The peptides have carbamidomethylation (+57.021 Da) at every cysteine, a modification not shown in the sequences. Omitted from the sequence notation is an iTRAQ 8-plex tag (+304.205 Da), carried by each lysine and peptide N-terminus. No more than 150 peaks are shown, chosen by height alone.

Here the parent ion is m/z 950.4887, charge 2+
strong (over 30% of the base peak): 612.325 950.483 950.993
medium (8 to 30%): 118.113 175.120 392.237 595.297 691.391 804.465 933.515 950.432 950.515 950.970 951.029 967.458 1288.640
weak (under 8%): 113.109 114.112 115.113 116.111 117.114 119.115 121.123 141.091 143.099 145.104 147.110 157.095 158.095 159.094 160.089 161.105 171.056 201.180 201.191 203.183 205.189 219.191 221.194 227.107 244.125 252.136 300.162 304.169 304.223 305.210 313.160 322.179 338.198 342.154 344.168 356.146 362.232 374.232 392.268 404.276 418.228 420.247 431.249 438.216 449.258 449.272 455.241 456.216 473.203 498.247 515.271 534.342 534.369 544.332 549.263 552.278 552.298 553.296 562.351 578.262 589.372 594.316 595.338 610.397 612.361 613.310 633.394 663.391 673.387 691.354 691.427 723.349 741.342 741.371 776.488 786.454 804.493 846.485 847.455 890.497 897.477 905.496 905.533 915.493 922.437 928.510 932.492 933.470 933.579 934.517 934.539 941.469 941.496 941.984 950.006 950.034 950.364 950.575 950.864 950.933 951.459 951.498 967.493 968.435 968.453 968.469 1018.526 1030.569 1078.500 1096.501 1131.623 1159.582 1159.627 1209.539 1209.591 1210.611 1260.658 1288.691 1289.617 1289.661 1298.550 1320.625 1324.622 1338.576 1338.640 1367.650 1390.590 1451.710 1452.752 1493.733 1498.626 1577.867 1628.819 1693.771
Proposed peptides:
  SGLELEPEEPPGWR, 0.99
Mods: only the fixed ones; Calculated mass: 1898.9681 Da; Intensity explained: 56%; From protein: Rho guanine nucleotide exchange factor 1 (Arhgef1, Q61210); Organism: Mus musculus
Annotation: 113.109 reporter, 114.112 reporter, 115.113 reporter, 116.111 reporter, 117.114 reporter, 118.113 reporter, 119.115 reporter, 121.123 reporter, 158.095 y1-NH3, 159.094 W immonium, 175.120 y1, 305.210 whole tag, 344.168 y2-NH3, 356.146 int EPE, 392.237 b1, 418.228 y3, 431.249 b2-H2O, 438.216 int PPGW, 449.272 b2, 498.247 y4-NH3, 515.271 y4, 544.332 b3-H2O, 562.351 b3, 595.297 y5-NH3, 612.325 y5, 673.387 b4-H2O, 691.391 b4, 723.349 y6-H2O, 741.371 y6, 786.454 b5-H2O, 804.465 b5, 915.493 b6-H2O, 933.515 b6, 934.517 b6 13C, 941.496 precursor-H2O^2, 941.984 precursor-NH3^2, 950.483 precursor^2, 967.458 y8, 968.453 y8 13C, 1030.569 b7, 1078.500 y9-H2O, 1096.501 y9, 1131.623 a8, 1159.627 b8, 1209.591 y10, 1260.658 a9, 1288.640 b9, 1320.625 y11-H2O, 1338.640 y11, 1451.710 y12

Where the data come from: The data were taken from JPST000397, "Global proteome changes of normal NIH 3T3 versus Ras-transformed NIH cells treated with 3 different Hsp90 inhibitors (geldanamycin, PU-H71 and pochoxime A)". This sample is of Mus musculus origin. Protein cleavage by trypsin. Acquisition was done on TripleTOF 5600.